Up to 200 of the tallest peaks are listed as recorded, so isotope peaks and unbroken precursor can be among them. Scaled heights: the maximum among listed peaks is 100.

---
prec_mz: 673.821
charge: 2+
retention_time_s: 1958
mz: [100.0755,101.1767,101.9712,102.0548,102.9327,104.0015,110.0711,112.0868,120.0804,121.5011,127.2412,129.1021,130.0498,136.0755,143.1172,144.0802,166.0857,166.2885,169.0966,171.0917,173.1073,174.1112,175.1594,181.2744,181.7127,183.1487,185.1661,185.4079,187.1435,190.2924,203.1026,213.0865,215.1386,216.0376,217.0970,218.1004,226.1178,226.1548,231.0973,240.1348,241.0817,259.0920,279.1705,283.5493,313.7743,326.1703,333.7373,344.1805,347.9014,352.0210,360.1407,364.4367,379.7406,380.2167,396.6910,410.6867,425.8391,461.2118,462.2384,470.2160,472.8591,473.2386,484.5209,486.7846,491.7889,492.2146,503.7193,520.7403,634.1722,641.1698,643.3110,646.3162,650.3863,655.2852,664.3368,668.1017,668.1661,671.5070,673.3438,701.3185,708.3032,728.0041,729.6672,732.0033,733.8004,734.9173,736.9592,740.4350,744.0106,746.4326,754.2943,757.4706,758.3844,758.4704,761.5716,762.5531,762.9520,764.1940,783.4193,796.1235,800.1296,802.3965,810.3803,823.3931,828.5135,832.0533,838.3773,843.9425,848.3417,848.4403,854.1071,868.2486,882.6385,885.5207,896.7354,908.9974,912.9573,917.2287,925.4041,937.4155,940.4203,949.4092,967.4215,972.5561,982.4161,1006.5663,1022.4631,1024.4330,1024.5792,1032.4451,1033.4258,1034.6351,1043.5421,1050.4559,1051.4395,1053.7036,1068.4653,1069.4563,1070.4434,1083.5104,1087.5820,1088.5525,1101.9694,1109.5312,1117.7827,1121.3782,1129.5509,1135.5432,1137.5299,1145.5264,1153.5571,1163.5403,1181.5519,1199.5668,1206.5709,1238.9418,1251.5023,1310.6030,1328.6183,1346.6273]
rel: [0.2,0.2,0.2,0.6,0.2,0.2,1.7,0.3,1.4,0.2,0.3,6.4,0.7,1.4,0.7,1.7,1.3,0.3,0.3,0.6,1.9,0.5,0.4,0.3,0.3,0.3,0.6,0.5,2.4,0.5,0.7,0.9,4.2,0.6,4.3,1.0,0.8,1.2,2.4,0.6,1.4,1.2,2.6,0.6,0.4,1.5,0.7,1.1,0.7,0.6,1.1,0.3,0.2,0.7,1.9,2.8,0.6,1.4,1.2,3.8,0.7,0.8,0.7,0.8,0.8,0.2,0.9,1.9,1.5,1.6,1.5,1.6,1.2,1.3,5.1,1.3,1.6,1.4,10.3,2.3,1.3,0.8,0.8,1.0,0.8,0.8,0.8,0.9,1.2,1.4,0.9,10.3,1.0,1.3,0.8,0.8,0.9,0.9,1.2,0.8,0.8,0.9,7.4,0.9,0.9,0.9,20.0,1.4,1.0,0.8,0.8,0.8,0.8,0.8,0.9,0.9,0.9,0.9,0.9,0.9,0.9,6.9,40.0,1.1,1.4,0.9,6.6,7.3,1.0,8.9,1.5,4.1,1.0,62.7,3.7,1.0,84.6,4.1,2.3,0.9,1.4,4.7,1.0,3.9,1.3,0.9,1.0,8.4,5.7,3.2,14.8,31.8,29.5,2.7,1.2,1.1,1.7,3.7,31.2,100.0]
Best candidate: EEQRASHETLF 0.99
Calculated mass: 1345.6262 Da
Bonds covered: 6 of 10
Species: Homo sapiens
Precursor neutral mass: 1345.627 Da
Order not shown by the fragments: Q3-S6
Assigned peaks: 102.0548 a(1), 110.0711 imm H, 112.0868 imm R-NH3, 120.0804 imm F, 166.0857 y(1), 187.1435 int TL-CO, 215.1386 int TL, 231.0973 a(2), 241.0817 b(2)-H2O, 259.0920 b(2), 279.1705 y(2), 326.1703 int ETL-H2O, 344.1805 int ETL, 380.2167 y(3), 410.6867 b(7)-H2O++, 646.3162 y(5), 701.3185 b(6), 810.3803 a(7), 838.3773 b(7), 949.4092 b(8)-H2O, 967.4215 b(8), 1050.4559 b(9)-H2O, 1051.4395 b(9)-NH3, 1068.4653 b(9), 1088.5525 y(9), 1153.5571 a(10), 1163.5403 b(10)-H2O, 1181.5519 b(10), 1199.5668 y(10)-H2O, 1346.6273 precursor

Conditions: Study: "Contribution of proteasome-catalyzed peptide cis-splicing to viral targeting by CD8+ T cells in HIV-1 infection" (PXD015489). Sampled organism(s): Homo sapiens. Cells lysed, HLA-I complexes immunoprecipitated with W6/32, peptides acid-eluted, RP-HPLC fractionated (odd/even pools without beta2-microglobulin), label-free LC-MS/MS on Orbitrap Fusion Lumos with de novo sequencing. Sample conditions: strain: C8166; material: T cell line cells; treatment: uninfected; extract: HLA class I-bound peptides (W6/32 immunoprecipitation). Peptides analyzed as is, no protease digest. The experiment used Orbitrap Fusion Lumos as its mass spectrometer.